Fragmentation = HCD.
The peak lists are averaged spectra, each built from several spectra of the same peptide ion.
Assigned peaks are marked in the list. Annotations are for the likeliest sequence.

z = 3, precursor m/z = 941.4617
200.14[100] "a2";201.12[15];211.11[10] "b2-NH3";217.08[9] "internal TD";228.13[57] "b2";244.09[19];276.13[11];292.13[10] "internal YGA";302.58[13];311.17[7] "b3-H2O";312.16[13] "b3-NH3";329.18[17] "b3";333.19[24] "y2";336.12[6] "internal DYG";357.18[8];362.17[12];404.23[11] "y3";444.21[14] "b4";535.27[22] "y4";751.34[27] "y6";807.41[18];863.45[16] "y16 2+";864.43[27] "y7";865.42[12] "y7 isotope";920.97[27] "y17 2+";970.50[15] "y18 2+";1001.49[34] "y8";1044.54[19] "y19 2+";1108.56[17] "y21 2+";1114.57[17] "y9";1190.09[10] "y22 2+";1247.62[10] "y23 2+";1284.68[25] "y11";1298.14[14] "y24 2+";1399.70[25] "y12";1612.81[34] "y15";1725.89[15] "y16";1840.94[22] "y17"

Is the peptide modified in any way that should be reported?
Yes, it bears deamidation on F8.

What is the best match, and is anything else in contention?
NLTDYGAF(+0.98)VDLGGVDGLLHITDMAWK - 0.99

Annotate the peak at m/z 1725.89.
m/z 1725.89 is y16: the last 16 residues (LGGVDGLLHITDMAWK), charge 1+.